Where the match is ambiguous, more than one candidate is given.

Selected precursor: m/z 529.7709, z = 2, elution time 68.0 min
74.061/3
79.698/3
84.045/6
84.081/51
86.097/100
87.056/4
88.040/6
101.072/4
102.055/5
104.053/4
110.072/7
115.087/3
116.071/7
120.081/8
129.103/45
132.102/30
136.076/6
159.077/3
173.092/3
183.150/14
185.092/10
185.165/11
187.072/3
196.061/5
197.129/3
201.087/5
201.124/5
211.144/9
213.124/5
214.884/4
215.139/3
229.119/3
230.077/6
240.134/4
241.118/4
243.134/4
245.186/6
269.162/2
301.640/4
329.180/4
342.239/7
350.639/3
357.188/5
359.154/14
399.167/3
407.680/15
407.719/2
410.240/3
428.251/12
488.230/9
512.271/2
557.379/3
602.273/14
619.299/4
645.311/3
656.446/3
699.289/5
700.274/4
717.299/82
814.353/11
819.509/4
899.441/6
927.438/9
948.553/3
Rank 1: REAMNDPLL (prob. 0.99)
PTMs: none | Formula: C44H75N13O15S | Precursor mass error: +4.4 ppm | Bond coverage: 6 of 8 | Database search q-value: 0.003 | From protein: ATP-dependent RNA helicase DHX15 (DHX15, O43143) | Observed mass: 1057.527 Da | Stretches of unproven order: R1-A3
Annotation:
84.05 → E-H2O immonium
86.10 → L/I immonium
87.06 → N immonium
88.04 → D immonium
102.06 → E immonium
104.05 → M immonium
132.10 → y1
173.09 → int EA-CO
183.15 → int PL-CO
201.09 → int EA
211.14 → int PL
230.08 → int ND
245.19 → y2
301.64 → b5(2+)
342.24 → y3
350.64 → b6-NH3(2+)
357.19 → b3
359.15 → b6(2+)
399.17 → b7-NH3(2+)
407.68 → b7(2+)
488.23 → b4
602.27 → b5
699.29 → b6-H2O
700.27 → b6-NH3
717.30 → b6
814.35 → b7
899.44 → a8
927.44 → b8

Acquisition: Sample: Homo sapiens. HLA-I complexes immunoprecipitated with cross-linked W6/32 antibody from 10^8 cells, C18 desalting, iRT spike-in; Easy-nLC 1200 with 450 mm C18 column, 120 min gradient, Q Exactive HF-X, DDA Top20 and DIA. Recorded for this sample: strain: HAP1; material: cultured cells; extract: HLA class I immunopeptides (W6/32 immunoprecipitation). Digestion protocol: none (no protease). Which fragmentation method? HCD.